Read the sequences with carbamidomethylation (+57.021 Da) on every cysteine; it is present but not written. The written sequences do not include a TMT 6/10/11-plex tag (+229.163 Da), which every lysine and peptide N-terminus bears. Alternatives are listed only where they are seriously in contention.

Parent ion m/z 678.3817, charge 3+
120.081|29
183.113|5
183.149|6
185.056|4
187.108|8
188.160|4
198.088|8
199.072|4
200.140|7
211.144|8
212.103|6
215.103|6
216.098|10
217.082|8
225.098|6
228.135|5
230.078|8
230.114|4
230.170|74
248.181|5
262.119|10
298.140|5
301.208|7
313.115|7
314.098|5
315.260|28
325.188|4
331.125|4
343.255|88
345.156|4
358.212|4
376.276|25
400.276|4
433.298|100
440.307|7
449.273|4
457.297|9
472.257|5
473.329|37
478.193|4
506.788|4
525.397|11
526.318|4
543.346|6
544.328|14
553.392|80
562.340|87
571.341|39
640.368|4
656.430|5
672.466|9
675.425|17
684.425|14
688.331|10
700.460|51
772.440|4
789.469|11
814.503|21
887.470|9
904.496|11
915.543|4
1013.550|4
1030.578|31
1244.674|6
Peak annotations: y1 +K = 376.276 | y2 +G = 433.298 | y3 +E = 562.340 | y4 +L = 675.425 | y5 +N = 789.469 | y6 +D = 904.496 | b1 +I = 343.255 | b2 +P = 440.307 | b3 +L = 553.392 | b4 +F = 700.460 | b5 +N = 814.503 | b6 +T = 915.543 | b7 +D = 1030.578 | b9 +VD = 1244.674 | y3-H2O = 544.328 | y5-NH3 = 772.440 | y6-NH3 = 887.470 | b7-NH3 = 1013.550 | a1 = 315.260 | a3 = 525.397 | a4 = 672.466 | PL-CO internal = 183.149 | DV-CO internal = 187.108 | NT-H2O internal = 198.088 | TD-H2O internal = 199.072 | NL-CO internal = 200.140 | PL internal = 211.144 | DV internal = 215.103 | NT internal = 216.098 | TD internal = 217.082 | NL internal = 228.135 | DN internal = 230.078 | FN internal = 262.119 | NTD-H2O internal = 313.115 | NTD internal = 331.125 | PLF internal = 358.212 | PLFN internal = 472.257 | FNTD internal = 478.193 | PLFNTD internal = 688.331 | Imm-F = 120.081 | cleaved tag = 230.170
Suggested sequence: IPLFNTDVDNLEGK
Posterior probability: 99%
Modified residues: only the fixed ones
Elemental formula: C86[13C]8H151N19[15N]2O28
Calculated mass: 2032.1247 Da
Error: -0.7 ppm
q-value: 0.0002
Source protein: Pseudouridylate synthase 7 homolog (PUS7, Q96PZ0)
Location: 596-609
Organism: Homo sapiens

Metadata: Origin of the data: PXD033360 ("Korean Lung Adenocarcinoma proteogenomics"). Species of origin: Homo sapiens. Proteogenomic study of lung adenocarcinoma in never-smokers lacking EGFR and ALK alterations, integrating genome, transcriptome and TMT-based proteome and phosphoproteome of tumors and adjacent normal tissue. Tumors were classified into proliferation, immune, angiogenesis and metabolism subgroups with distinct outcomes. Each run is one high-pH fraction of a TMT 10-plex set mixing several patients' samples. Sample conditions: material: lung tissue; clinical group: never-smoker lung adenocarcinoma without EGFR or ALK alteration; extract: tryptic peptides, high-pH reversed-phase fraction, global proteome; fraction: 10. The protease here was trypsin. The instrument in this experiment was Q Exactive; ions were fragmented by HCD.